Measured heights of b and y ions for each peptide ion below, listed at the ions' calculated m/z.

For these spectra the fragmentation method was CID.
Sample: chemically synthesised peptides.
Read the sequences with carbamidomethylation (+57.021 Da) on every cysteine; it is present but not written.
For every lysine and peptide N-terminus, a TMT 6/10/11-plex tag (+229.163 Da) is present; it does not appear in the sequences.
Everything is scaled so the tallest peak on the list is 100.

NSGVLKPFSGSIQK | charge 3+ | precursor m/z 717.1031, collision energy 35
m/z 344.213 | intensity 6 | ann b1
m/z 376.276 | intensity 9 | ann y1
m/z 431.245 | intensity 3 | ann b2
m/z 488.267 | intensity 5 | ann b3
m/z 504.334 | intensity 12 | ann y2
m/z 529.342 | intensity 100 | ann b6 2+
m/z 546.816 | intensity 3 | ann y8 2+
m/z 577.869 | intensity 1 | ann b7 2+
m/z 587.335 | intensity 13 | ann b4
m/z 617.418 | intensity 7 | ann y3
m/z 651.403 | intensity 21 | ann b8 2+
m/z 694.919 | intensity 20 | ann b9 2+
m/z 700.419 | intensity 10 | ann b5
m/z 704.450 | intensity 7 | ann y4
m/z 723.429 | intensity 3 | ann b10 2+
m/z 725.445 | intensity 8 | ann y9 2+
m/z 761.472 | intensity 14 | ann y5
m/z 766.945 | intensity 14 | ann b11 2+
m/z 781.987 | intensity 14 | ann y10 2+
m/z 823.488 | intensity 12 | ann b12 2+
m/z 848.504 | intensity 16 | ann y6
m/z 860.032 | intensity 15 | ann y12 2+
m/z 887.517 | intensity 16 | ann b13 2+
m/z 903.548 | intensity 21 | ann y13 2+
m/z 1057.677 | intensity 8 | ann b6
m/z 1092.625 | intensity 47 | ann y8

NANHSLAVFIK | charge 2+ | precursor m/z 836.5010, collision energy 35
m/z 344.213 | intensity 19 | ann b1
m/z 376.276 | intensity 64 | ann y1
m/z 377.196 | intensity 11 | ann b5 2+
m/z 415.250 | intensity 18 | ann b2
m/z 433.738 | intensity 6 | ann b6 2+
m/z 460.313 | intensity 3 | ann y6 2+
m/z 469.256 | intensity 21 | ann b7 2+
m/z 489.360 | intensity 33 | ann y2
m/z 518.790 | intensity 16 | ann b8 2+
m/z 529.293 | intensity 38 | ann b3
m/z 572.358 | intensity 1 | ann y8 2+
m/z 592.325 | intensity 5 | ann b9 2+
m/z 636.428 | intensity 100 | ann y3
m/z 648.867 | intensity 3 | ann b10 2+
m/z 664.898 | intensity 3 | ann y10 2+
m/z 666.352 | intensity 48 | ann b4
m/z 735.497 | intensity 57 | ann y4
m/z 753.384 | intensity 39 | ann b5
m/z 806.534 | intensity 59 | ann y5
m/z 866.468 | intensity 30 | ann b6
m/z 919.618 | intensity 37 | ann y6
m/z 937.505 | intensity 56 | ann b7
m/z 1006.650 | intensity 62 | ann y7
m/z 1036.574 | intensity 65 | ann b8
m/z 1143.709 | intensity 34 | ann y8
m/z 1183.642 | intensity 34 | ann b9
m/z 1257.752 | intensity 18 | ann y9
m/z 1296.726 | intensity 38 | ann b10
m/z 1328.789 | intensity 11 | ann y10

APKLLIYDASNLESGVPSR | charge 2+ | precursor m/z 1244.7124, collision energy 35
m/z 359.204 | intensity 1 | ann y3
m/z 515.294 | intensity 1 | ann y5
m/z 602.326 | intensity 9 | ann y6
m/z 731.368 | intensity 1 | ann y7
m/z 755.518 | intensity 5 | ann b3
m/z 822.990 | intensity 1 | ann b11 2+
m/z 844.452 | intensity 2 | ann y8
m/z 868.602 | intensity 7 | ann b4
m/z 944.053 | intensity 1 | ann b13 2+
m/z 958.495 | intensity 2 | ann y9
m/z 981.686 | intensity 10 | ann b5
m/z 1016.080 | intensity 2 | ann b15 2+
m/z 1045.527 | intensity 4 | ann y10
m/z 1065.614 | intensity 4 | ann b16 2+
m/z 1094.770 | intensity 100 | ann b6
m/z 1116.564 | intensity 50 | ann y11
m/z 1157.657 | intensity 1 | ann b18 2+
m/z 1231.591 | intensity 3 | ann y12
m/z 1257.833 | intensity 3 | ann b7
m/z 1372.860 | intensity 37 | ann b8
m/z 1394.655 | intensity 13 | ann y13
m/z 1443.898 | intensity 2 | ann b9
m/z 1507.739 | intensity 9 | ann y14
m/z 1530.930 | intensity 1 | ann b10
m/z 1620.823 | intensity 8 | ann y15
m/z 1644.973 | intensity 2 | ann b11
m/z 1733.907 | intensity 5 | ann y16
m/z 1758.057 | intensity 2 | ann b12
m/z 1887.099 | intensity 7 | ann b13

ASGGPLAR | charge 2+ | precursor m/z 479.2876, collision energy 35
m/z 175.119 | intensity 55 | ann y1
m/z 228.650 | intensity 18 | ann y4 2+
m/z 246.156 | intensity 4 | ann y2
m/z 301.207 | intensity 26 | ann b1
m/z 359.240 | intensity 2 | ann y3
m/z 388.239 | intensity 16 | ann b2
m/z 445.261 | intensity 47 | ann b3
m/z 456.293 | intensity 20 | ann y4
m/z 502.282 | intensity 100 | ann b4
m/z 513.314 | intensity 10 | ann y5
m/z 570.336 | intensity 18 | ann y6
m/z 599.335 | intensity 7 | ann b5
m/z 657.368 | intensity 61 | ann y7
m/z 712.419 | intensity 100 | ann b6
m/z 783.456 | intensity 87 | ann b7

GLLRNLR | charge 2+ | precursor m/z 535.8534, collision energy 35
m/z 175.119 | intensity 27 | ann y1
m/z 287.192 | intensity 9 | ann b1
m/z 288.203 | intensity 18 | ann y2
m/z 335.234 | intensity 27 | ann b4 2+
m/z 392.256 | intensity 18 | ann b5 2+
m/z 392.761 | intensity 27 | ann y6 2+
m/z 400.276 | intensity 18 | ann b2
m/z 402.246 | intensity 27 | ann y3
m/z 448.798 | intensity 45 | ann b6 2+
m/z 513.360 | intensity 100 | ann b3
m/z 558.347 | intensity 9 | ann y4
m/z 669.461 | intensity 18 | ann b4
m/z 783.504 | intensity 18 | ann b5
m/z 784.515 | intensity 9 | ann y6
m/z 896.588 | intensity 73 | ann b6